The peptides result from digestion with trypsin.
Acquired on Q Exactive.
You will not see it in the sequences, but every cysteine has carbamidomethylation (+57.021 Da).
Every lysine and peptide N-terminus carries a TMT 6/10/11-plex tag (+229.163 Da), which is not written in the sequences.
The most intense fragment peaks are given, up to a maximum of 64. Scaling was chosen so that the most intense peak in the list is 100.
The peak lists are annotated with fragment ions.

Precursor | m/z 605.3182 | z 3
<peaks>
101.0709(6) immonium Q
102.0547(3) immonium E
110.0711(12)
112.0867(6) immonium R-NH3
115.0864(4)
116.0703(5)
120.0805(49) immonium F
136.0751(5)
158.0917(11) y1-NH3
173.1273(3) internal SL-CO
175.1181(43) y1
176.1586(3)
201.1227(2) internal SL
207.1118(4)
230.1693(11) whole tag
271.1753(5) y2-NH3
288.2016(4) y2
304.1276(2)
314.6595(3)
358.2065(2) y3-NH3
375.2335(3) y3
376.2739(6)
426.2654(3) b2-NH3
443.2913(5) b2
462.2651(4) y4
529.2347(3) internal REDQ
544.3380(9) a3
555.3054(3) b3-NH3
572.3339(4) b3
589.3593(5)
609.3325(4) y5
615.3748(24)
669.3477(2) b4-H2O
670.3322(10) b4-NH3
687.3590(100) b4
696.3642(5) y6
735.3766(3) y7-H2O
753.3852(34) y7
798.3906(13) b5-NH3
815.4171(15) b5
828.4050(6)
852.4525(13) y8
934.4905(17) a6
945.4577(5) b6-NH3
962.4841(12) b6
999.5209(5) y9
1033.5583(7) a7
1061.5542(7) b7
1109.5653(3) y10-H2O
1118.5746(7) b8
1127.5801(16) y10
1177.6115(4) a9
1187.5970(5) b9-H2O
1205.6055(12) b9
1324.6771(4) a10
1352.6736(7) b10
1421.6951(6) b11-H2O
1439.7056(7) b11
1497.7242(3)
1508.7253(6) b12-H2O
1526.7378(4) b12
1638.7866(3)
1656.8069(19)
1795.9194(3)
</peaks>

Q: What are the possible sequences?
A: GREDQFVGSFSSLR - very strong